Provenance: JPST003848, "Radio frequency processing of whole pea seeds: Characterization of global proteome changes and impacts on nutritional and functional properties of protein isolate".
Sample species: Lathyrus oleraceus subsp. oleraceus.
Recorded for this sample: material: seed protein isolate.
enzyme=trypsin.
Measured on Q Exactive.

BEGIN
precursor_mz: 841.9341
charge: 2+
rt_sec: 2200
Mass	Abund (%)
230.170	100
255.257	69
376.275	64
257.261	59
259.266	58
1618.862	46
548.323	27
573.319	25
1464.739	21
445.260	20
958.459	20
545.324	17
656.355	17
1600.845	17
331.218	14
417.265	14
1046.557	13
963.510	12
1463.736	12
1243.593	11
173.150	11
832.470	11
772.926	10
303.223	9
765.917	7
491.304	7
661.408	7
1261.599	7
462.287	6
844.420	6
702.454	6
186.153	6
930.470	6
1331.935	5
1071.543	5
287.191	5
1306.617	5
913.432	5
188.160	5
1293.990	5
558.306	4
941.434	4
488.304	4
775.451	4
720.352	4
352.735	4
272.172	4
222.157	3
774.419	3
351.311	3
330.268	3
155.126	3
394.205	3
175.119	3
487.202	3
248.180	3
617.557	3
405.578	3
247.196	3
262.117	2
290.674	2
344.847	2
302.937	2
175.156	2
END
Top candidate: (tmt)-TNQM(ox)MGNIGDK(tmt)
Confidence: 99%
Precursor mass error: +0.2 ppm | Measured neutral mass: 1681.854 Da | Residues whose order the peaks leave open: none
Ions assigned: tag ion = 230.170 | y1 = 376.275 | y3 = 548.323 | b3 = 573.319 | b2 = 445.260 | b7-CH4SO = 958.459 | a3 = 545.324 | b4-CH4SO = 656.355 | b1 = 331.218 | a2 = 417.265 | y7 = 963.510 | b10-CH4SO = 1243.593 | y6 = 832.470 | a1 = 303.223 | y2 = 491.304 | y4 = 661.408 | b6-CH4SO = 844.420 | b8-CH4SO = 1071.543 | y5 = 775.451 | b4 = 720.352